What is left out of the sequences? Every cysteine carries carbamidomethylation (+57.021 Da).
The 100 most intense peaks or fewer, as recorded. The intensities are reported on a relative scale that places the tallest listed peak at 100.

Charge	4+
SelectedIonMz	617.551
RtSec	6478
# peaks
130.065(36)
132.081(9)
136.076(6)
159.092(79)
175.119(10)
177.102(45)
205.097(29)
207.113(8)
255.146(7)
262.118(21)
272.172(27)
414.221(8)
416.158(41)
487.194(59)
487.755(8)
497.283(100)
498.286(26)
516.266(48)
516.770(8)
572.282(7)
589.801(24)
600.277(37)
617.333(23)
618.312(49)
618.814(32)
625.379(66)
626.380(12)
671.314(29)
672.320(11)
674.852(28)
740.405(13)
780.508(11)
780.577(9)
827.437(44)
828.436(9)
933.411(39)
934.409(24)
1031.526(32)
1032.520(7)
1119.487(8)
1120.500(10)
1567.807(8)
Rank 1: DYHAIAFDWLGFGFSDKPQPR
P(correct): 99%
Runners-up: none found
PTMs: none
Formula: C117H159N29O31
Calculated mass: 2466.1757 Da
Matched intensity: 82%
Backbone bonds with an ion: 15 of 20
Order not shown by the fragments: D1-H3, F7-D8, L10-G11, P18-Q19
Peak labels: 136.076 is Y immonium, 159.092 is W immonium, 175.119 is y(1), 177.102 is int GF-CO, 205.097 is int GF, 255.146 is y(2)-NH3, 262.118 is int GFG, 272.172 is y(2), 414.221 is y(7) 2+, 416.158 is b(3), 487.194 is b(4), 487.755 is y(8) 2+, 497.283 is y(4), 498.286 is y(4) M+1, 516.266 is y(9) 2+, 516.770 is y(9) 2+ M+1, 572.282 is a(5), 589.801 is y(10) 2+, 600.277 is b(5), 625.379 is y(5), 626.380 is y(5) M+1, 671.314 is b(6), 672.320 is b(6) M+1, 674.852 is y(12) 2+, 740.405 is y(6), 827.437 is y(7), 828.436 is y(7) M+1, 933.411 is b(8), 934.409 is b(8) M+1, 1031.526 is y(9), 1119.487 is b(9)

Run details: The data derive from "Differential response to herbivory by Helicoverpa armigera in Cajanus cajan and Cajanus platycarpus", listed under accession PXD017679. The sample was taken from Cajanus cajan. Sample details: material: leaf. The peptides come from proteins digested with trypsin. The instrument was Q Exactive HF.